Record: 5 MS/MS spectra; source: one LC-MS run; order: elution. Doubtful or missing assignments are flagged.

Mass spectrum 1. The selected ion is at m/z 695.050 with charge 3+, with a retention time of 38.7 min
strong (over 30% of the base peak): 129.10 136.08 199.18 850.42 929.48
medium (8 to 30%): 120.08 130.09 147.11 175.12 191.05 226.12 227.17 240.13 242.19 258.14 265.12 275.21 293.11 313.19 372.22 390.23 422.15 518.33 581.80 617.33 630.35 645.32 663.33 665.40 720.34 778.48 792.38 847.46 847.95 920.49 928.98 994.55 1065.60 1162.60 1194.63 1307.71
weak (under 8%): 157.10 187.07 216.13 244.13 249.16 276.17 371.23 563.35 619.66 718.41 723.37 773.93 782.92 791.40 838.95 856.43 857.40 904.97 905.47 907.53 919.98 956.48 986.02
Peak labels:
mz,ion
120.08,F immonium
129.10,y1-H2O+
130.09,y1-NH3+
136.08,Y immonium
147.11,y1+
199.18,a2+
216.13,int. KD-CO
227.17,b2+
240.13,int. EK-H2O
242.19,int. KL
244.13,int. KD
258.14,int. EK
265.12,int. YE-CO
275.21,y2+
276.17,int. FK
293.11,int. YE
371.23,int. EKL
372.22,b3-H2O+
390.23,b3+
422.15,int. YEE
518.33,y4+
619.66,y15+++
665.40,y5+
718.41,y12++
773.93,y13-H2O++
778.48,y6+
782.92,y13++
838.95,b14-NH3++
847.46,b14++
847.95,b14++ isotope
904.97,b15++
907.53,y7+
919.98,y15-H2O++
928.98,y15++
929.48,y15++ isotope
994.55,y8+
1065.60,y9+
1194.63,y10+
1307.71,y11+
Ranking: {"LIYEEKLEASELFKDKK": "99%"}
Formula: C96H155N21O30
Taxon: Homo sapiens
Neutral mass: 2082.128 Da
Residues whose order the peaks leave open: none

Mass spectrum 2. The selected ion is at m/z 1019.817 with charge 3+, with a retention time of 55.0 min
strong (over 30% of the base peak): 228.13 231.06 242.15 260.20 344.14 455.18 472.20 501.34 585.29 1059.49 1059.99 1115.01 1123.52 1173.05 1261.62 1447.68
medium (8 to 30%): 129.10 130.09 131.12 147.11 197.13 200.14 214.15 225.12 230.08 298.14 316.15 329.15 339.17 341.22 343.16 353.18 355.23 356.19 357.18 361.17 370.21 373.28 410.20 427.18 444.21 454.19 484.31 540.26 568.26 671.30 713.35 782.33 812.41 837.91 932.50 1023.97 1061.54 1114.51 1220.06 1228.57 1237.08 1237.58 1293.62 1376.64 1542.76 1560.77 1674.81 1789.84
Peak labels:
mz,ion
129.10,y1-H2O+
130.09,y1-NH3+
147.11,y1+
200.14,int. QV-CO
214.15,int. LQ-CO
228.13,int. QV
230.08,int. DN
231.06,b2+
242.15,int. LQ
260.20,y2+
316.15,a3+
329.15,int. QAE
341.22,int. LQV
343.16,int. DNL
344.14,b3+
355.23,int. LQL
356.19,int. QVQ
357.18,int. DLQ
370.21,int. QLQ
373.28,y3+
444.21,a4+
454.19,b4-H2O+
455.18,b4-NH3+
472.20,b4+
484.31,y4-NH3+
501.34,y4+
568.26,b5-NH3+
585.29,b5+
713.35,b6+
812.41,b7+
837.91,y14++
932.50,y7+
1023.97,y17++
1059.49,y18++
1059.99,y18++ isotope
1061.54,y8+
1114.51,y19-H2O++
1115.01,y19-NH3++
1123.52,y19++
1173.05,y20++
1228.57,y21-NH3++
1237.08,y21++
1237.58,y21++ isotope
1261.62,y10+
1293.62,y22++
1376.64,y11+
1447.68,y12+
1542.76,y13-H2O+
1560.77,y13+
1674.81,y14+
1789.84,y15+
Ranking: {"N[+0.9840]DLQLQVQAEQDNLADAEERC[+57.0215]DQLIK": "85%", "NDLQ[+0.9840]LQVQAEQDNLADAEERC[+57.0215]DQLIK": "15%"}
Same sequence; the site is what is uncertain.
Formula: C125H205N37O50S
Taxon: Homo sapiens
Neutral mass: 3056.429 Da
Residues whose order the peaks leave open: N1-D2, E10-Q11, A17-E18, R20-D22

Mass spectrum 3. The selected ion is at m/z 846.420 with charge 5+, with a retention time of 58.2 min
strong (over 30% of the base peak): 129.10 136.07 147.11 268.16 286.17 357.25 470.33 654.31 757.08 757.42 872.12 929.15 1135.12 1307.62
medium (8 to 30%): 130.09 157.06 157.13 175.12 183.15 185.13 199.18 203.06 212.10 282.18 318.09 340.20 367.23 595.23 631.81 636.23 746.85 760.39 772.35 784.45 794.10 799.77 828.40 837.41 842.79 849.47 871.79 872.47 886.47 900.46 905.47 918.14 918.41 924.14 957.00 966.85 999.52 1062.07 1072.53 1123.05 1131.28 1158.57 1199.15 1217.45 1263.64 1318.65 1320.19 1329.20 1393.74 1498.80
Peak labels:
mz,ion
129.10,y1-H2O+
130.09,y1-NH3+
136.07,Y immonium
147.11,y1+
203.06,b2+
268.16,int. IAT-H2O
282.18,int. PIA
286.17,int. IAT
318.09,b3+
357.25,y3+
470.33,y4+
757.08,y19+++
757.42,y19+++ isotope
799.77,y20+++
842.79,y21+++
871.79,y22+++
872.12,y22+++ isotope
905.47,y23+++
929.15,y24+++
966.85,y25+++
1135.12,y19++
1199.15,y20++
1217.45,b10+
Ranking: {"SDDNSYDEKYLIATSEQPIAALHRDEWLRPEDLPIK": "90%"}
Formula: C187H287N49O63
Taxon: Homo sapiens
Neutral mass: 4227.064 Da
Residues whose order the peaks leave open: S1-D2, N4-Y10, P18-D32, P34-I35

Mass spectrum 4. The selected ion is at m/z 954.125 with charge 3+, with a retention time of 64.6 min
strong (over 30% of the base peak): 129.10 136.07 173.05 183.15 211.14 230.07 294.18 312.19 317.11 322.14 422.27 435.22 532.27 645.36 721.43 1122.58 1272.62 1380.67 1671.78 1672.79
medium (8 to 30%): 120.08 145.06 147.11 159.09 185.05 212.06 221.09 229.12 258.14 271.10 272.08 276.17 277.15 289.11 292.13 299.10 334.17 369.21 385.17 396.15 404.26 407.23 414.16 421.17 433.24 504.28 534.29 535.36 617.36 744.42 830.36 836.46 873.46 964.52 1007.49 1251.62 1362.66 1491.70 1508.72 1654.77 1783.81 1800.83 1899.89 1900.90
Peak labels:
mz,ion
120.08,F immonium
129.10,y1-H2O+
136.07,Y immonium
145.06,a2+
147.11,y1+
159.09,W immonium
173.05,b2+
183.15,int. PI-CO
211.14,int. PI
212.06,b3-H2O+
221.09,int. GY
229.12,int. VE
230.07,b3+
276.17,y2-H2O+
277.15,y2-NH3+
289.11,a4+
292.13,int. YQ
294.18,y2+
299.10,b4-H2O+
312.19,int. PIT
317.11,b4+
322.14,int. TGY
334.17,int. GYL
369.21,int. PITG
396.15,b5-H2O+
404.26,y3-H2O+
414.16,b5+
421.17,int. EYQ
422.27,y3+
433.24,int. GYLV
435.22,int. ITGY
532.27,int. PITGY
535.36,y4+
645.36,int. PITGYL
721.43,y5+
830.36,b9-H2O+
836.46,y6+
964.52,y7+
1122.58,y9+
1251.62,y10+
1272.62,y21++
1362.66,y11-H2O+
1380.67,y11+
1491.70,y12-NH3+
1508.72,y12+
1671.78,y13+
1672.79,y13+ isotope
1783.81,y14-NH3+
1800.83,y14+
1899.89,y15+
1900.90,y15+ isotope
Ranking: {"DGGSPITGYLVEYQEEGTQDWIKFK": "99%"}
Formula: C130H190N30O43
Taxon: Homo sapiens
Neutral mass: 2859.353 Da
Residues whose order the peaks leave open: D1-G2, I6-L10, G17-T18

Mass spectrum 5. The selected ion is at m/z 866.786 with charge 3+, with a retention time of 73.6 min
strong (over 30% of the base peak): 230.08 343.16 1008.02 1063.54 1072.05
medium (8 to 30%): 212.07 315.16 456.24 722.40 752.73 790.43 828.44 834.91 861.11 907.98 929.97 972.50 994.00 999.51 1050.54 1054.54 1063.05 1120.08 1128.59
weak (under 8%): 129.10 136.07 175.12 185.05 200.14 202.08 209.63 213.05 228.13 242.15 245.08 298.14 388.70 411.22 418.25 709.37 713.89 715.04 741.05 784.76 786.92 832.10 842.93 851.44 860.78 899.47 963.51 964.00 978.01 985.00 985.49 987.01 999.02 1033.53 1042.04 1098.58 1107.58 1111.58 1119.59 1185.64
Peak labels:
mz,ion
175.12,y1+
200.14,int. NL-CO
202.08,a2+
209.63,y3++
212.07,b2-H2O+
213.05,b2-NH3+
228.13,int. NL
230.08,b2+
242.15,int. LQ
315.16,a3+
343.16,b3+
388.70,y6++
418.25,y3+
456.24,b4+
713.89,y12-NH3++
722.40,y12++
752.73,y19+++
786.92,y13++
790.43,y20+++
828.44,y21+++
842.93,y14-NH3++
851.44,y14++
860.78,precursor-H2O+++
861.11,precursor-NH3+++
899.47,y15-NH3++
907.98,y15++
963.51,y16-H2O++
964.00,y16-NH3++
972.50,y16++
999.02,y17-H2O++
999.51,y17-NH3++
1008.02,y17++
1063.05,y18-H2O++
1063.54,y18-NH3++
1072.05,y18++
1119.59,y19-H2O++
1120.08,y19-NH3++
1128.59,y19++
Ranking: {"N[+0.9840]NLLQAELEELRAVVEQTERSR": "60%", "NN[+0.9840]LLQAELEELRAVVEQTERSR": "40%"}
Same sequence; the site is what is uncertain.
Neutral mass: 2597.336 Da

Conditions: Origin (species): Homo sapiens. Sample conditions: clinical group: histologically normal; time: fetal; material: heart; extract: basic reversed-phase peptide fractionation; method: basic reversed-phase fractionation, LTQ Orbitrap Elite; fraction: 08. Protein cleavage by trypsin. Fragment ions were generated by HCD.